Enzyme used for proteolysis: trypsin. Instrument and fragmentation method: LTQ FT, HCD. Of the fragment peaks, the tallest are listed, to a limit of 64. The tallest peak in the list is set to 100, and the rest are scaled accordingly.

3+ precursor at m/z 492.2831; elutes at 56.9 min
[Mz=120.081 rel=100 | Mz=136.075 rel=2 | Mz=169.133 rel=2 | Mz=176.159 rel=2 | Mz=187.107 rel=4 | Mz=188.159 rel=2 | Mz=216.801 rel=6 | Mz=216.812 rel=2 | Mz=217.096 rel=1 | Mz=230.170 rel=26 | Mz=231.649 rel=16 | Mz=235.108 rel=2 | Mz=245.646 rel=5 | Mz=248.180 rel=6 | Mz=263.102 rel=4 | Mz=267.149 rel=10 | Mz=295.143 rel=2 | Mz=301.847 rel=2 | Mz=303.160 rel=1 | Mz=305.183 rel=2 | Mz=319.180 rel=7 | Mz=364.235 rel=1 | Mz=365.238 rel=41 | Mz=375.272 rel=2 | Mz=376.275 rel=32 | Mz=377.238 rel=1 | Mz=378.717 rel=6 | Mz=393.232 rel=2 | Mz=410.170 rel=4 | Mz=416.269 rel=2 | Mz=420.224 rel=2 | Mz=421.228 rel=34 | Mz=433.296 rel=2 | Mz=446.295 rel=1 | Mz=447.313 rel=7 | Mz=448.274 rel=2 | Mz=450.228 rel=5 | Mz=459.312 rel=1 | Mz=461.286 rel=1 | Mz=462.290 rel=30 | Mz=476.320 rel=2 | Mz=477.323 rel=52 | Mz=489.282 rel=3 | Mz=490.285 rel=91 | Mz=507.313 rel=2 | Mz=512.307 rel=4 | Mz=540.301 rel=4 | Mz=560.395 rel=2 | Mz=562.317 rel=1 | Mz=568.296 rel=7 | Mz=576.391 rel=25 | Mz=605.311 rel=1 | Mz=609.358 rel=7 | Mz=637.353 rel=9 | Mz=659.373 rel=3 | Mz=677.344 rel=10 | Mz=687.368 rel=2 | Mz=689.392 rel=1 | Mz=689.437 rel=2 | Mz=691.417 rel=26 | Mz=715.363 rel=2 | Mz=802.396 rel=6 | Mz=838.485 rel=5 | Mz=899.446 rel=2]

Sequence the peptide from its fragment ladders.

Since the precursor at m/z 492.2831 has charge 3+, its neutral mass is 1473.827 Da.

The y ladder begins at 19.018 (water plus a proton) and is read from the C-terminus:
y1 376.275: +357.257 = K(+229.16)
y2 477.323: +101.048 = T
y3 576.391: +99.068 = V
y4 691.417: +115.026 = D
y5 838.485: +147.068 = F
Subtract the last y ion from the whole peptide (MH+): 636.35 = a gap that this step does not resolve

In the b series, reading runs from the N-terminus and begins at a proton (1.007):
b2 490.285: +489.278 = a mass that would fit L/I + M(+15.99), or P + Y, after taking off the terminal +229.16
b3 637.353: +147.068 = F
b5 899.446: +262.093 = a mass that would fit D + F, or M + M
End of the b ladder to MH+ - H2O: 557.38 = a gap that this step does not resolve

That gives [489.278 Da]FFDVTK[TMT6plex]; these steps do not settle the rest.

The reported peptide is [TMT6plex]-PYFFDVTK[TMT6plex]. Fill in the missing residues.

489.278: [TMT6plex]-PY, 489.279 by calculation
The peptide's calculated mass is 1473.827 Da.

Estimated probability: 99%
Marked peaks:
  376.275 y1 +K[TMT6plex]
  477.323 y2 +T
  576.391 y3 +V
  691.417 y4 +D
  838.485 y5 +F
  490.285 b2 +[TMT6plex]-PY
  637.353 b3 +F
  899.446 b5 +FD
  459.312 y2-H2O
  462.290 a2
  609.358 a3
  235.108 int. FD-CO
  263.102 int. FD
  267.149 int. FF-CO
  295.143 int. FF
  410.170 int. FFD
  120.081 Imm-F
  136.075 Imm-Y
  230.170 tag ion